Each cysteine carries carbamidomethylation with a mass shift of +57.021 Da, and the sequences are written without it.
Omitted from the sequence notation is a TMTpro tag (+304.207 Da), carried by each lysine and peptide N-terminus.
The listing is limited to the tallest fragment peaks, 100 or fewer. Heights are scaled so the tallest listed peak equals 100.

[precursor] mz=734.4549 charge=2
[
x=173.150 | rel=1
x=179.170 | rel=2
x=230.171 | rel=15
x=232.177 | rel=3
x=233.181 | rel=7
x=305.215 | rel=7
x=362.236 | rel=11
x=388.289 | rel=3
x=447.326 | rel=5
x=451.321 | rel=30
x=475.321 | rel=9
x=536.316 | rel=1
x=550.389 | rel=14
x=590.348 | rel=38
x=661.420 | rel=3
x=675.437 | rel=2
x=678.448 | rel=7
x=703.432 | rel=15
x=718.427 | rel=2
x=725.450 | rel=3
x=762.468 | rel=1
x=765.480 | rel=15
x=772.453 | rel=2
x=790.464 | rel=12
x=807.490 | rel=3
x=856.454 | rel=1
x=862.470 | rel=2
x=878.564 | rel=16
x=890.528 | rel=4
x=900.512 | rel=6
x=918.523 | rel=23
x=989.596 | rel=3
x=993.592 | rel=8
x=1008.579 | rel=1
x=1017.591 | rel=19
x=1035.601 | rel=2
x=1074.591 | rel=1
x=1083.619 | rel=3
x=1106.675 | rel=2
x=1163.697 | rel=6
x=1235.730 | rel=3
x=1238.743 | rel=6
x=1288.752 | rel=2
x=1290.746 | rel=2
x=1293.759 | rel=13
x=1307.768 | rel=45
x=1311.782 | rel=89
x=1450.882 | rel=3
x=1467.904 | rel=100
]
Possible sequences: {"GIDLSQVK": "99%"}
Mods: only the fixed ones; Calculated monoisotopic mass: 1466.8954 Da; Mass error: -0.1 ppm; Source protein: Acetyltransferase component of pyruvate dehydrogenase complex (DLAT, A0A9F5ITD0); Residues: 265-272; Order not fixed by the main ion series: none
Ion assignments: 305.22 [whole tag]; 362.24 [b1]; 447.33 [a2]; 451.32 [y1]; 475.32 [b2]; 550.39 [y2]; 590.35 [b3]; 661.42 [y3-NH3]; 675.44 [a4]; 678.45 [y3]; 703.43 [b4]; 725.45 [p-H2O++]; 762.47 [a5]; 765.48 [y4]; 772.45 [b5-H2O]; 790.46 [b5]; 878.56 [y5]; 890.53 [a6]; 900.51 [b6-H2O]; 918.52 [b6]; 989.60 [a7]; 993.59 [y6]; 1017.59 [b7]; 1106.68 [y7]; 1467.90 [p]

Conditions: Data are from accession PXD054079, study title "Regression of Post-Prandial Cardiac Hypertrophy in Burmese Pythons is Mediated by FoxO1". Species: Python bivittatus. Recorded for this sample: material: heart ventricle tissue; mixed: pooled feeding timepoints (TMT multiplex). The sample was digested using trypsin. For these measurements the instrument was Q Exactive HF-X. Processing: isotope clusters collapsed and converted to charge 1; other peaks left as measured.